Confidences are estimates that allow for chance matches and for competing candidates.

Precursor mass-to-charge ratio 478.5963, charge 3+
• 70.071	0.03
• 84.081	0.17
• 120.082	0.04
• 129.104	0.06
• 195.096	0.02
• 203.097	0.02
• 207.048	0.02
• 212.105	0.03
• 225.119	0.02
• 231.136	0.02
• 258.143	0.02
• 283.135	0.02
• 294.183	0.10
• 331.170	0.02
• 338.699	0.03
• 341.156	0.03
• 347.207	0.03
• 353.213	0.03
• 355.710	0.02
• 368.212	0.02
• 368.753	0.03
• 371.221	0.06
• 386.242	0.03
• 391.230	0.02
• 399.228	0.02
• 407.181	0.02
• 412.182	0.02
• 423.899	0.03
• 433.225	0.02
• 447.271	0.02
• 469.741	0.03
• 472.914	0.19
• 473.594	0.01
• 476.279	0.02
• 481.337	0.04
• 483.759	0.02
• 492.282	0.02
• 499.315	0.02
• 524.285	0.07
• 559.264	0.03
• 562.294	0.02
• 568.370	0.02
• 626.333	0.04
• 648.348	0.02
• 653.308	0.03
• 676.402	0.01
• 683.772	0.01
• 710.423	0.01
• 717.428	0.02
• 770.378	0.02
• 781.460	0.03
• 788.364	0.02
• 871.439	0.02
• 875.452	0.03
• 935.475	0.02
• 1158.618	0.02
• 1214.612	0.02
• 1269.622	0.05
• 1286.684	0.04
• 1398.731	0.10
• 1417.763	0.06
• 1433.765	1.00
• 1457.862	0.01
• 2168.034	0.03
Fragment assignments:
* 294.183 = y2
* 653.308 = y5
* 258.143 = b2
* 386.242 = b3
* 499.315 = b4
* 710.423 = b6
* 355.710 = b6(2+)
* 781.460 = b7
* 391.230 = b7(2+)
* 1158.618 = y10-18
* 347.207 = b6-17(2+)
* 562.294 = b10-17(2+)
* 626.333 = b11-17(2+)
* 472.914 = parent-17(3+)
* 1433.765 = parent
* 84.081 = immonium K-17
* 120.082 = immonium F
Proposed sequence: KEKLPNAETEKF (near certain, 99%)
Mods: none | Molecular formula: C64H104N16O21 | Share of listed intensity explained: 58% | Backbone bonds with an ion: 6 of 11 | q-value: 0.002 | From protein: Transmembrane protein 186 (TMEM186, Q96B77) | Protein positions: 45-56 | Protein's organism: Homo sapiens | Order taken from the database: K1-E2, P5-N6, E8-E10, K11-F12

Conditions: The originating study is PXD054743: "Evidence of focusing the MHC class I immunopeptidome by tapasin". The origin of the sample is Homo sapiens. Experimental condition: strain: LCL 721.220; material: B-lymphoblast cell line; genotype: HLA-B*44:05 with tapasin; extract: MHC class I immunoaffinity purified peptides, acid eluted; fraction: 1. Prep note: protease digestion skipped. What were the spectra measured on? TripleTOF 5600.